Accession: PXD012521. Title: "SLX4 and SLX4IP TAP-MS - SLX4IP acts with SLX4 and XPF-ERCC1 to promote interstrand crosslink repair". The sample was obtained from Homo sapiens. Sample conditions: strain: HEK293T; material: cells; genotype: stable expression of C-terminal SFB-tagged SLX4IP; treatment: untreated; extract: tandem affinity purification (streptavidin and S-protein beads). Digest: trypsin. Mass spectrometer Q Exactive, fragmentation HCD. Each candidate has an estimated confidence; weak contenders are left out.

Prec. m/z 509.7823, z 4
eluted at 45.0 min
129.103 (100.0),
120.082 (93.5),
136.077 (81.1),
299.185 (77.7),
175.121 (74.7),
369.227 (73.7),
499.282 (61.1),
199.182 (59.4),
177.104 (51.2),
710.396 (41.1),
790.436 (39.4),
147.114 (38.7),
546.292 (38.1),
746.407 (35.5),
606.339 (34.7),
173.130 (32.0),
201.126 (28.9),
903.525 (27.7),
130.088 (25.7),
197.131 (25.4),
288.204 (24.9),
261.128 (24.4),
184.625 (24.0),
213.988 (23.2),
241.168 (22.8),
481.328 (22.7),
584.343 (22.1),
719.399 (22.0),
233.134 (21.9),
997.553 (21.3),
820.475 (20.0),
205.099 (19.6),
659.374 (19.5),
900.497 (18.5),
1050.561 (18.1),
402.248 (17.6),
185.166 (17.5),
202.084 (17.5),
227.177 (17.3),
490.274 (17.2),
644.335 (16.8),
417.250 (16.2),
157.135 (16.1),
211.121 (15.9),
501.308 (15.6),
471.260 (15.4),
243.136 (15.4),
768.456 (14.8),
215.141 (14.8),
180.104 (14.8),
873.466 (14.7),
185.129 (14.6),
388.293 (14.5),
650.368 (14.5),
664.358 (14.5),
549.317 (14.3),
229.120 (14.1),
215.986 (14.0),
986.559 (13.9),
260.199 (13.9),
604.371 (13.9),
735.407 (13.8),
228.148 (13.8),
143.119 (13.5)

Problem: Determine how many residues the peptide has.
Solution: Residues: 18.

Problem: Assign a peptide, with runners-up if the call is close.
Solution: ARAPISNYIM(ox)LADTDKIK
Estimated probability: 99%

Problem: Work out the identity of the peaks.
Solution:
y1-H2O: 129.103
imm. Y: 136.077
b3: 299.185
b7: 710.396
y7: 790.436
y1: 147.114
y8: 903.525
y1-NH3: 130.088
y6: 719.399
y9: 1050.561
b2-NH3: 211.121
b8: 873.466
y3: 388.293
y9-CH4SO: 986.559
y2: 260.199
y5: 604.371
b2: 228.148

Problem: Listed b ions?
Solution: b2, b3, b7 and b8.

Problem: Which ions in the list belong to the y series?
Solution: y1, y2, y3, y5, y6, y7, y8 and y9.

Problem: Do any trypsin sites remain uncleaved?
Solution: No cut occurred after R2 and K16, so the count is 2.

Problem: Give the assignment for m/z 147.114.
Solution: What appears at m/z 147.114 is y1, namely the last residue (K), charge 1+.